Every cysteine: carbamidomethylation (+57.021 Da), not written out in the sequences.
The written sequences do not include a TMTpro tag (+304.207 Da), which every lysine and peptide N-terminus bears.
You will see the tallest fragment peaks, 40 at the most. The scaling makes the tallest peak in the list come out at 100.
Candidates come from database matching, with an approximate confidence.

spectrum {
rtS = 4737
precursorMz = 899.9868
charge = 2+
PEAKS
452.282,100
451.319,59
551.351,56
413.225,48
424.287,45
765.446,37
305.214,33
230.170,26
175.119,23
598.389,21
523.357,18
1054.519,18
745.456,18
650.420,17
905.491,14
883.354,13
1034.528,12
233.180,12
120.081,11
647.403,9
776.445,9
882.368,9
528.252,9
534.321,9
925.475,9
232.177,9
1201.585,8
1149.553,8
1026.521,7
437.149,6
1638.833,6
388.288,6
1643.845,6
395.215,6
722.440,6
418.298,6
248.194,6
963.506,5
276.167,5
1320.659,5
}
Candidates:
1) FVVDCEFFK (99%)
Error: -1.7 ppm; Share of listed intensity explained: 66%; Cleavages seen: 8 of 8; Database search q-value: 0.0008; Source protein: GPI inositol-deacylase (Pgap1, Q765A7); Protein positions: 451-459; Protein's organism: Rattus norvegicus
Peaks accounted for: y1 (451.319); y2 (598.389); y3 (745.456); y5 (1034.528); y6 (1149.553); b1 (452.282); b2 (551.351); b3 (650.420); b4 (765.446); b5 (925.475); b6 (1054.519); b7 (1201.585); a1 (424.287); a2 (523.357); a6 (1026.521); internal CEF (437.149); F immonium (120.081); whole tag (305.214)

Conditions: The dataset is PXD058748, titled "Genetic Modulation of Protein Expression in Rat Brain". This sample is of Rattus norvegicus origin. Recorded for this sample: material: whole brain. Proteolysis: trypsin. Acquisition: HCD on Orbitrap Fusion.